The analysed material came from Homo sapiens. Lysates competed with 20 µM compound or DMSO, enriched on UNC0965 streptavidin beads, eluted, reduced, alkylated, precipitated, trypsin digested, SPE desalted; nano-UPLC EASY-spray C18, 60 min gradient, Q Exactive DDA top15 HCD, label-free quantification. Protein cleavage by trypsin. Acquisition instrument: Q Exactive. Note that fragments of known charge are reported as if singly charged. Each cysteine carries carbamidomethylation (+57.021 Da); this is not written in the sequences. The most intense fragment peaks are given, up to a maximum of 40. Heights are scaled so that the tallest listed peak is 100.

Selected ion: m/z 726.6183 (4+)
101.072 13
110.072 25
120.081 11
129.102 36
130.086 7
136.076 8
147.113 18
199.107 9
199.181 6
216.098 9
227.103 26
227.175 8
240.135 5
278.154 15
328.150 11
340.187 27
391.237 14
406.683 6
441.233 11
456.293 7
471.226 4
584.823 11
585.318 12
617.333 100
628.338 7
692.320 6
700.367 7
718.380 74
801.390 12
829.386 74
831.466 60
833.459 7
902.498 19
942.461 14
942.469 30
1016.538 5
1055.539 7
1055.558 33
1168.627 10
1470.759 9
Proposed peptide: KEEGFTHILLSSQTSDNNALTPEIMK (near certain, 99%)
Calculated monoisotopic mass: 2902.4382 Da | Mass error: +2.0 ppm | Cleavages seen: 15 of 25 | Species: Homo sapiens | Measured neutral mass: 2902.444 Da | Order not fixed by the main ion series: K1-T6, S12-Q13, T14-N17, P22-E23
Annotation:
y5+: 617.333
b7+: 829.386
y6+: 718.380
y7+: 831.466
y1-H2O+: 129.102
b9+: 1055.558
b8+: 942.469
internal-PEI: 340.187
internal-PE: 227.103
immonium H: 110.072
y8+: 902.498
y1+: 147.113
y2+: 278.154
y3+: 391.237
immonium Q: 101.072
a7+: 801.390
internal-LTPE: 441.233
b10++: 584.823
immonium F: 120.081
internal-TPE: 328.150
b10+: 1168.627
internal-SQ: 216.098
b13+: 1470.759
internal-TP: 199.107
internal-IL: 227.175
y1-NH3+: 130.086
y6-H2O+: 700.367
b11++: 628.338
b7-NH3++: 406.683
internal-IL-CO: 199.181
b6+: 692.320
y9+: 1016.538
b2-H2O+: 240.135
internal-PEIM: 471.226